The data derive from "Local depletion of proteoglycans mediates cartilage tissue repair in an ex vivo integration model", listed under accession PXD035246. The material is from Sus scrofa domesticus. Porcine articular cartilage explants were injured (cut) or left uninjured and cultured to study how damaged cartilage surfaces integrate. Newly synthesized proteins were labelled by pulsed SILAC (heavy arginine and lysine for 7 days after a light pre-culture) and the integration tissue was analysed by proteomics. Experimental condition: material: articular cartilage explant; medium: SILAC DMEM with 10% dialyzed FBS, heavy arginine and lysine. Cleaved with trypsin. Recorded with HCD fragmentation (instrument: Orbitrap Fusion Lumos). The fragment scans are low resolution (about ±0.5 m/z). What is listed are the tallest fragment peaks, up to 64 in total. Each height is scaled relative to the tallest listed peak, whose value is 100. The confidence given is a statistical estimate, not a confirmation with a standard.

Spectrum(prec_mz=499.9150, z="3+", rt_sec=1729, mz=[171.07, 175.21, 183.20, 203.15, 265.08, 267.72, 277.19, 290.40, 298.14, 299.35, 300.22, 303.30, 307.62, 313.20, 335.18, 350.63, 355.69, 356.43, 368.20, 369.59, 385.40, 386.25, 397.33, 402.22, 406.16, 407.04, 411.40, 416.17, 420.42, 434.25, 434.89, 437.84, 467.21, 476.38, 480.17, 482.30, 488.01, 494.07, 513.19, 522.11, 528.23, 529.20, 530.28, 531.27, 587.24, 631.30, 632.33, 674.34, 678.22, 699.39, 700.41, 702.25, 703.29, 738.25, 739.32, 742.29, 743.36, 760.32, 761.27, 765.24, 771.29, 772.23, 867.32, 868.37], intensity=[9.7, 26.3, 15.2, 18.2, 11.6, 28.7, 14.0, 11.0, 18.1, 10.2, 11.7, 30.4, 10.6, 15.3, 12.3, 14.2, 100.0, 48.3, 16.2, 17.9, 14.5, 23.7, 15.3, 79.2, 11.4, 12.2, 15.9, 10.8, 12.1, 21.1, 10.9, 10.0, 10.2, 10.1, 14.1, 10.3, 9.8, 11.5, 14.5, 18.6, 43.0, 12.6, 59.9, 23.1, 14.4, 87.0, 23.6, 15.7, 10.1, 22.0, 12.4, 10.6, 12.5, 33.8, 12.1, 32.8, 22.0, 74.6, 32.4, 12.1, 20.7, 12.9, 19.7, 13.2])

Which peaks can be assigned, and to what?
mz,ion
175.21,y1 +R
303.30,y2 +Q
402.22,y3 +V
530.28,y4 +Q
631.30,y5 +T
760.32,y6 +E
368.20,b3 +MVH
528.23,b4 +C(cam)
313.20,b5²⁺ +P
738.25,b6 +I
369.59,b6²⁺
867.32,b7 +E
434.25,b7²⁺
494.07,prec-H2O³⁺
529.20,b4 isotope
531.27,y4 isotope
632.33,y5 isotope
739.32,b6 isotope
761.27,y6 isotope
868.37,b7 isotope

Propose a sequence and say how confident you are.
MVHC(cam)PIETQVQR
Certainty: near certain

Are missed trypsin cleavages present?
No site was missed.

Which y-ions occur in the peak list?
y1, y2, y3, y4, y5 and y6.